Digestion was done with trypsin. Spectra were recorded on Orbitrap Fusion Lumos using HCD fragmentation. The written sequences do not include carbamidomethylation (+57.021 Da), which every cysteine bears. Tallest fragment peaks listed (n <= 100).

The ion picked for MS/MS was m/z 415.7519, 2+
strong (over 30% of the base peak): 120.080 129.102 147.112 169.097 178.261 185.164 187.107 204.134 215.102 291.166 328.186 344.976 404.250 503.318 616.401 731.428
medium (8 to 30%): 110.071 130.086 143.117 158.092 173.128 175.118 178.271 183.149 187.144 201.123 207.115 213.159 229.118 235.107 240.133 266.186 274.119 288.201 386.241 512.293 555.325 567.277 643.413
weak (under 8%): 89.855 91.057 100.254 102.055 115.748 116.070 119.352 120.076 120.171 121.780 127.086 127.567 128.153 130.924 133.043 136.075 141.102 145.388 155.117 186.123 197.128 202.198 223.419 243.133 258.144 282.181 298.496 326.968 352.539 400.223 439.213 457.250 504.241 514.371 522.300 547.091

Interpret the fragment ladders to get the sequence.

A precursor at m/z 415.7519 with charge 2+ means a neutral mass of 829.489 Da.

For the y series, read from the C-terminus and start from water plus a proton (19.018):
y1 147.112: +128.094 = K
y2 204.134: +57.022 = G
y3 291.166: +87.032 = S
y4 404.250: +113.084 = L/I
y5 503.318: +99.068 = V
y6 616.401: +113.083 = L/I
y7 731.428: +115.027 = D
Delta (MH+ - last y): 99.07 = V

The b ions, taken from the N-terminus, build up from a proton (1.007):
b2 215.102: +214.095 = a gap (could be D + V, in either order)
b3 328.186: +113.084 = L/I

VDLVLSGK, calculated mass 829.491 Da, is the peptide that was matched. Note that the steps do not separate L from I.

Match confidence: confident, 99%
Fragment assignments:
404.250: y4
291.166: y3
616.401: y6
731.428: y7
187.107: a2
215.102: b2
503.318: y5
328.186: b3
204.134: y2
129.102: y1-H2O
185.164: int. LV-CO
147.112: y1
201.123: int. LS
229.118: int. DL
130.086: y1-NH3
213.159: int. LV
386.241: y4-H2O
240.133: int. LSG-H2O
173.128: int. LS-CO
186.123: y2-H2O
258.144: int. LSG